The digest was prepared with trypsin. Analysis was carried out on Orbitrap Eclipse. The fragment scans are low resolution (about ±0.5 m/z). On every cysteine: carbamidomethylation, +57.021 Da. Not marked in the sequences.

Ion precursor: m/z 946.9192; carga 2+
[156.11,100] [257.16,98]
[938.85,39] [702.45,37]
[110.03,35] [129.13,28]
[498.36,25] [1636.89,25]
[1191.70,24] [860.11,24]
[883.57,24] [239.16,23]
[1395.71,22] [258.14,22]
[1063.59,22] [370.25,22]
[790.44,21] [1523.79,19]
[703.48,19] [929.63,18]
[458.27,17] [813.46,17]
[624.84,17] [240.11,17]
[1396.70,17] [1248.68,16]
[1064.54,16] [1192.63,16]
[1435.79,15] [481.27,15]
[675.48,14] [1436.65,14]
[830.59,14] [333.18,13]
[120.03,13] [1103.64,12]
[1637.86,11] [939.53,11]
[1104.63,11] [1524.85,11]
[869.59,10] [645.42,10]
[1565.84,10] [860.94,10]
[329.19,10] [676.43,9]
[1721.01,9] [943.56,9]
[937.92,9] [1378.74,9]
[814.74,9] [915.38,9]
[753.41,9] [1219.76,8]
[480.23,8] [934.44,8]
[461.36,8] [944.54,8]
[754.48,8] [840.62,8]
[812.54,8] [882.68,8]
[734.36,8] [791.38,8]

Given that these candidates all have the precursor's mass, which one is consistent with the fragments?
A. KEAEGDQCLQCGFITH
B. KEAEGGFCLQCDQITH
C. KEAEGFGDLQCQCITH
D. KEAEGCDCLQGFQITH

KEAEGCDCLQGFQITH, listed as D. Ion matches (b and y): 13 for A, 14 for B, 12 for C and 25 for D.

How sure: 0.99
Interpreted peaks: 110.03 is imm H, 120.03 is imm F, 156.11 is y1, 239.16 is y2-H2O, 257.16 is y2, 329.19 is b3, 370.25 is y3, 458.27 is b4, 481.27 is y4-NH3, 498.36 is y4 or b5-NH3, 624.84 is b11++, 645.42 is y5, 675.48 is b6, 702.45 is y6, 703.48 is y6 iso1, 790.44 is b7, 791.38 is b7 iso1, 812.54 is y7-H2O, 813.46 is y7-NH3, 830.59 is y7, 869.59 is b15++, 937.92 is precursor-H2O++, 938.85 is precursor-NH3++, 943.56 is y8, 1063.59 is b9, 1064.54 is b9 iso1, 1103.64 is y9, 1104.63 is y9 iso1, 1191.70 is b10, 1192.63 is b10 iso1, 1248.68 is b11, 1378.74 is y11, 1395.71 is b12, 1396.70 is b12 iso1, 1435.79 is y12, 1436.65 is y12 iso1, 1523.79 is b13, 1524.85 is b13 iso1, 1636.89 is b14, 1637.86 is b14 iso1